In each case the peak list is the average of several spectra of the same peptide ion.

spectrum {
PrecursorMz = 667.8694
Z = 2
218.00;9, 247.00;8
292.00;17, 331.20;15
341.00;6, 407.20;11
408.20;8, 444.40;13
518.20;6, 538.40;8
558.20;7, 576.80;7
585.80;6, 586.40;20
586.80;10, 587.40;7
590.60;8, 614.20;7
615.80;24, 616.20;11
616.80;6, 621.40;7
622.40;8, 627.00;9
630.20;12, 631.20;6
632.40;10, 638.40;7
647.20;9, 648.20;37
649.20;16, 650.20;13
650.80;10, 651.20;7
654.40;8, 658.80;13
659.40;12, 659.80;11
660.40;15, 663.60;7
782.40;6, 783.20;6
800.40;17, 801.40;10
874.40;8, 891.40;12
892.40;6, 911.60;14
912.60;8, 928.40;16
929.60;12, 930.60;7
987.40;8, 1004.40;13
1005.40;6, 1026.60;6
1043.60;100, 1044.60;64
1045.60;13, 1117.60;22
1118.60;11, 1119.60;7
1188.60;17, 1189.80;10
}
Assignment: YKDQENIIIAK, 0.99
Calculated mass: 1333.7242 Da
Matched intensity: 52%
Backbone bonds with an ion: 7 of 10
Interpreted peaks: {"y2": 218.00, "b2": 292.00, "y3": 331.20, "b3": 407.20, "y4": 444.40, "b4-NH3": 518.20, "b5-NH3": 647.20, "y6-NH3": 654.40, "precursor-H2O^2+": 658.80, "y7-H2O": 782.40, "y7": 800.40, "y7 M+1": 801.40, "b7-NH3": 874.40, "b7": 891.40, "b7 M+1": 892.40, "y8": 928.40, "y8 M+1": 929.60, "b8-NH3": 987.40, "b8": 1004.40, "b8 M+1": 1005.40, "y9-NH3": 1026.60, "y9": 1043.60, "y9 M+1": 1044.60, "b9": 1117.60, "b9 M+1": 1118.60, "b10": 1188.60}

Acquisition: The sample was taken from Danio rerio. Fragment ions were generated by CID. Fragment m/z values are accurate only to about 0.5.